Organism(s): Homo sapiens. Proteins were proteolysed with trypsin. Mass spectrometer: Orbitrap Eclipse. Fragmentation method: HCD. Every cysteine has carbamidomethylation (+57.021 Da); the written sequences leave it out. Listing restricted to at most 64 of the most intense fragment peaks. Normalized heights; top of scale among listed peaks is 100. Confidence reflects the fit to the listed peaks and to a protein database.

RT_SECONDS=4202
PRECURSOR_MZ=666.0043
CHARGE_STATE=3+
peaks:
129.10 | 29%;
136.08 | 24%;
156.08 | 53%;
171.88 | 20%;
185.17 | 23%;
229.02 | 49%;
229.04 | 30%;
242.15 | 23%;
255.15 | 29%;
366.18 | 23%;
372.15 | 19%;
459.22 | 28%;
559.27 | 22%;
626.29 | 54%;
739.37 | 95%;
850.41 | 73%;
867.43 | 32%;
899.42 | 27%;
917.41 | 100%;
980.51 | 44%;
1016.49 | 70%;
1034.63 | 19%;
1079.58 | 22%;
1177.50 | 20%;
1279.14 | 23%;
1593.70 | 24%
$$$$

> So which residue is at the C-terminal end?
H, histidine.

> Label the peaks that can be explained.
* 156.08 = y1
* 255.15 = y2
* 626.29 = y5
* 739.37 = y6
* 867.43 = y7
* 980.51 = y8
* 1079.58 = y9
* 559.27 = b5
* 917.41 = b8
* 459.22 = b8^2
* 1016.49 = b9
* 366.18 = y3-17
* 850.41 = y7-17
* 899.42 = b8-18
* 242.15 = int IQ

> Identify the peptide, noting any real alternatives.
SDKDLETQVIQLNEQVH, 99%